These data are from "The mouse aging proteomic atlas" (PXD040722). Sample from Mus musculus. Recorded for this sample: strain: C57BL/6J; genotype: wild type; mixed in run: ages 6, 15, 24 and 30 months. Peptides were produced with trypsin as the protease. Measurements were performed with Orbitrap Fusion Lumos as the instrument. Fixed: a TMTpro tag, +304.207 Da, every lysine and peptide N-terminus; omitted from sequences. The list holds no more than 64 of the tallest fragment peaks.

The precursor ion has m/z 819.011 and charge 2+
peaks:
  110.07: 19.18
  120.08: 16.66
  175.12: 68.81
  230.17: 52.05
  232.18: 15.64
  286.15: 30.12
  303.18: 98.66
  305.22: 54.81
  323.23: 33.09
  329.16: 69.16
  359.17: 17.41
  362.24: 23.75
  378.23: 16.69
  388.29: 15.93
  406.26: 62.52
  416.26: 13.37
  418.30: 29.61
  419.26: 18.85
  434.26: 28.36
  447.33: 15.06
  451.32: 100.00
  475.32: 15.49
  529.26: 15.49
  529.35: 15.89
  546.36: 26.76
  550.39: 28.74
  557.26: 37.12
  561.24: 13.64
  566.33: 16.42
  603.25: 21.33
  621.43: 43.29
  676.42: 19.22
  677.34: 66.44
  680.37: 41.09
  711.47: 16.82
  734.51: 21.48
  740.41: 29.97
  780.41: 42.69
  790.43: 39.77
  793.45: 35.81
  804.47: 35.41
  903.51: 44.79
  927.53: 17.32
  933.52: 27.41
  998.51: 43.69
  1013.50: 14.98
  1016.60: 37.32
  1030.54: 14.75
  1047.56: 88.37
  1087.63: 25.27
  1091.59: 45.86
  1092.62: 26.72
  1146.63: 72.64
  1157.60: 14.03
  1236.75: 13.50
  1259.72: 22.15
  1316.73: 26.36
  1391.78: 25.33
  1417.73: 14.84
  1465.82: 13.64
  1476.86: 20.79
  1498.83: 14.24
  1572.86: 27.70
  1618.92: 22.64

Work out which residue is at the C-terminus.
The residue is lysine (K).

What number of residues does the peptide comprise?
A total of 9 residues.

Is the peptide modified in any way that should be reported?
Nope.

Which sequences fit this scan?
EQDLILAVK
Certainty: 99%

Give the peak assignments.
451.32,y1
550.39,y2
621.43,y3
734.51,y4
434.26,b1
677.34,b3
790.43,b4
903.51,b5
1016.60,b6
1087.63,b7
529.35,y7-18^2
406.26,a1
305.22,tag ion

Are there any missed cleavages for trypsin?
None were missed.

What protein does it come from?
Caskin-2 (Caskin2, Q8VHK1), residues 4 to 12.